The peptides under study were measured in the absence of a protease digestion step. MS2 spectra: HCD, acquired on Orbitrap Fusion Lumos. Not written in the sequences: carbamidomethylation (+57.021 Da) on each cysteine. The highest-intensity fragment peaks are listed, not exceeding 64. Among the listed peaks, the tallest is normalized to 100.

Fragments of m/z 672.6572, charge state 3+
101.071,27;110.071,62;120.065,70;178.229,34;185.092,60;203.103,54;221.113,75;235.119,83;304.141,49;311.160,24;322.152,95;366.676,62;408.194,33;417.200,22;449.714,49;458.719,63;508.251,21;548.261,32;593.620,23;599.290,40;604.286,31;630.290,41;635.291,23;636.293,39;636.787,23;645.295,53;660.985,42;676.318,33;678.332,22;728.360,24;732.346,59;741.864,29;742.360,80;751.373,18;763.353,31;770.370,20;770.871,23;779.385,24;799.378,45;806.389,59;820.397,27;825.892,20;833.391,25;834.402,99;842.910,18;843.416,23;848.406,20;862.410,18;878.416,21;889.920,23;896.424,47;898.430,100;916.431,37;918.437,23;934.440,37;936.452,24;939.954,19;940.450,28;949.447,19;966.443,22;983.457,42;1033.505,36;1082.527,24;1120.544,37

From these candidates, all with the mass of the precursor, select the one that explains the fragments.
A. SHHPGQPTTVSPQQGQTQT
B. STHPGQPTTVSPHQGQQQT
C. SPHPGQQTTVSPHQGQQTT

C; SPHPGQQTTVSPHQGQQTT.

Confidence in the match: high, 99%
Labelled peaks:
mz,ion
101.071,imm Q
110.071,imm H
120.065,y1
185.092,b2
203.103,y2-H2O
221.113,y2
235.119,int PH
304.141,b3-H2O
322.152,b3
366.676,b7++
408.194,b8-H2O++
417.200,b8++
458.719,b9-H2O++
508.251,b10-H2O++
548.261,int PHQGQ
604.286,b6
676.318,int PHQGQQ
732.346,b7
741.864,b14++
770.370,b15++
770.871,y14++
799.378,y7
825.892,b16-NH3++
833.391,b8
834.402,b16++
878.416,y8-H2O
889.920,b17-NH3++
896.424,y8
898.430,b17++
916.431,y17++
934.440,b9
939.954,b18-H2O++
940.450,b18-NH3++
983.457,y9
1033.505,b10
1082.527,y10
1120.544,b11